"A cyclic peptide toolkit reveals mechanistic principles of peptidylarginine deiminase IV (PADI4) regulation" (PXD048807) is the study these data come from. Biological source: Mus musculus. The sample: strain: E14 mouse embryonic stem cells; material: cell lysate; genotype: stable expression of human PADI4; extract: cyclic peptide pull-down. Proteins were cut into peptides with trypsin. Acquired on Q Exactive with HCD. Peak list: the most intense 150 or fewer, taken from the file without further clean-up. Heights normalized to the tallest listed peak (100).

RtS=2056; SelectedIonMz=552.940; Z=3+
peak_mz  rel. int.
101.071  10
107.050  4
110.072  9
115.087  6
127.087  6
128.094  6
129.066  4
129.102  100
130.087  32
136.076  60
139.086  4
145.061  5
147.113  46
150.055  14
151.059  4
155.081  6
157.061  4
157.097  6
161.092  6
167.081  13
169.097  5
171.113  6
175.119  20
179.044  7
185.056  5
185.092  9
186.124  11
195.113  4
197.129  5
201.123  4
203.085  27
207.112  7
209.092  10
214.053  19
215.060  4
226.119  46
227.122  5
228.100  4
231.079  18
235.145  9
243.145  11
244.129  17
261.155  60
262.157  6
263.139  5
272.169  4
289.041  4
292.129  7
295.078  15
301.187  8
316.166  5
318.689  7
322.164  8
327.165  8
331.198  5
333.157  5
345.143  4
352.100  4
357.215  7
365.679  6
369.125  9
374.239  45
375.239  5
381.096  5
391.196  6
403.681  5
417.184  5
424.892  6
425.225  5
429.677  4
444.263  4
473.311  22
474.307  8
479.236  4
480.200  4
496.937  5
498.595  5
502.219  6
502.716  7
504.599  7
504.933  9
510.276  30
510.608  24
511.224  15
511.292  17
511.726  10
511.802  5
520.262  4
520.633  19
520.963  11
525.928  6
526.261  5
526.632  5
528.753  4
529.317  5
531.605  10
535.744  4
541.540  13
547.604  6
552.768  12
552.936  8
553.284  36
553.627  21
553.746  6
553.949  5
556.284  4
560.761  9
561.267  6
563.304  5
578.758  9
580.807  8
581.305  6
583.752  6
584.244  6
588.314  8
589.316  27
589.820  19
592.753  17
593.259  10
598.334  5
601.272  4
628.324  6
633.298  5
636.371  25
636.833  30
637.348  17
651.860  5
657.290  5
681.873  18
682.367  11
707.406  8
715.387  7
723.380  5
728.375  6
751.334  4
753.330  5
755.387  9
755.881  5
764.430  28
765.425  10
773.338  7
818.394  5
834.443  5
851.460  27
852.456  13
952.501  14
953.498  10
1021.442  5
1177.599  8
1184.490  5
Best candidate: M[Oxidation]M[Oxidation]GKPQTSGAYVLNK [almost certain]
Intensity explained: 54%
Bonds covered: 13 of 14
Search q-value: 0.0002
Source protein: RNA-binding protein 27 (Rbm27, Q5SFM8)
Location: 731-745
Organism: Mus musculus
Precursor neutral mass: 1655.798 Da
Stretches of unproven order: P5-Q6
Annotation: 101.071 -> immonium Q; 129.066 -> internal GA; 129.102 -> y1-H2O; 130.087 -> y1-NH3; 136.076 -> immonium Y; 145.061 -> internal SG; 147.113 -> y1; 186.124 -> internal GK; 226.119 -> internal PQ; 227.122 -> internal PQ M+1; 231.079 -> b2-CH4SO; 235.145 -> internal YV-CO; 243.145 -> y2-H2O; 244.129 -> y2-NH3; 261.155 -> y2; 262.157 -> y2 M+1; 263.139 -> internal YV; 292.129 -> internal GAY; 295.078 -> b2; 318.689 -> y5²⁺; 327.165 -> internal PQT; 333.157 -> internal M[Oxidation]GK; 352.100 -> b3; 357.215 -> y3-NH3; 374.239 -> y3; 375.239 -> y3 M+1; 391.196 -> internal GAYV; 403.681 -> b7²⁺; 473.311 -> y4; 480.200 -> b4; 502.219 -> b10-H2O²⁺; 502.716 -> b10-NH3²⁺; 511.224 -> b10²⁺; 511.726 -> b10²⁺ M+1; 531.605 -> precursor-CH4SO³⁺; 552.936 -> precursor³⁺; 580.807 -> y11-NH3²⁺; 581.305 -> y11-NH3²⁺ M+1; 583.752 -> b11-H2O²⁺; 584.244 -> b11-NH3²⁺; 589.316 -> y11²⁺; 589.820 -> y11²⁺ M+1; 592.753 -> b11²⁺; 593.259 -> b11²⁺ M+1; 636.371 -> y5; 681.873 -> y13²⁺; 707.406 -> y6; 755.387 -> y14²⁺; 764.430 -> y7; 834.443 -> y8-NH3; 851.460 -> y8; 852.456 -> y8 M+1; 952.501 -> y9; 953.498 -> y9 M+1; 1021.442 -> b10; 1184.490 -> b11